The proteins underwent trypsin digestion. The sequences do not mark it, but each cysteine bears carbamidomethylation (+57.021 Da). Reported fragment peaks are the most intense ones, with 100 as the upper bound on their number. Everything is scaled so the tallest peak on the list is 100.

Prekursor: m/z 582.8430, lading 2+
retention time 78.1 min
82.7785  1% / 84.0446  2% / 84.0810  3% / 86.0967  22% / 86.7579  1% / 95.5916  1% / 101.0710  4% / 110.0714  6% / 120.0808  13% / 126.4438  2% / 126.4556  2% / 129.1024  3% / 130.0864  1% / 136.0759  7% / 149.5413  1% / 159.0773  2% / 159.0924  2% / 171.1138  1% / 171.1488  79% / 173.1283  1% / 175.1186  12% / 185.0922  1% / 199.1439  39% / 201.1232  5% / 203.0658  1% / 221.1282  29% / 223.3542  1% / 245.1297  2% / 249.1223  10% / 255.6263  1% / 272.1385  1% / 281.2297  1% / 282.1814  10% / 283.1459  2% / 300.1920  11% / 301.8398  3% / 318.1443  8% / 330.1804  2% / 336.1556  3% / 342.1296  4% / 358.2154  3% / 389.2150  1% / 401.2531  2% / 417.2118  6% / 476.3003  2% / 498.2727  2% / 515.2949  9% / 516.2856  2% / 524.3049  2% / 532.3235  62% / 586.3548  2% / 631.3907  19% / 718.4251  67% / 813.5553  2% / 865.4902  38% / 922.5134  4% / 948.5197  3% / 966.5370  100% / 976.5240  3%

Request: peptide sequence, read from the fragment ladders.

The precursor sits at m/z 582.8430 with charge 2+, so the neutral mass is 1163.671 Da.

Start at 19.018 (water plus a proton) and follow the y series from the C-terminus:
y1 175.1186: +156.1008 = R
y(n) 532.3235: +357.2049 = a gap, not read here
y(n) 631.3907: +99.0672 = V
y(n) 718.4251: +87.0344 = S
y(n) 865.4902: +147.0651 = F
y(n) 966.5370: +101.0468 = T
Last y ion to whole peptide (MH+): 198.14 = maybe V + V

b ions, from the N-terminus, starting at a proton (1.007):
b2 199.1439: +198.1366 = maybe V + V
b3 300.1920: +101.0481 = T

What the steps support is [198.1366 Da]TFSV[357.2049 Da]R; they leave the rest open.

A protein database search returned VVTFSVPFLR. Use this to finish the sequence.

- VV: calculated 198.137, observed 198.1366
- PFL: calculated 357.205, observed 357.2049
The whole peptide comes to 1163.670 Da, against 1163.671 measured.

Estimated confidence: 0.99
Peak annotations:
86.0967 Imm-L/I
120.0808 Imm-F
171.1488 a2
173.1283 internal VT-CO
175.1186 y1
199.1439 b2
201.1232 internal VT
221.1282 internal TF-CO
245.1297 internal PF
249.1223 internal TF
282.1814 b3-H2O
300.1920 b3
318.1443 internal TFS-H2O
336.1556 internal TFS
515.2949 y4-NH3
516.2856 b5-H2O
524.3049 y9-H2O(2+)
532.3235 y4
631.3907 y5
718.4251 y6
865.4902 y7
948.5197 y8-H2O
966.5370 y8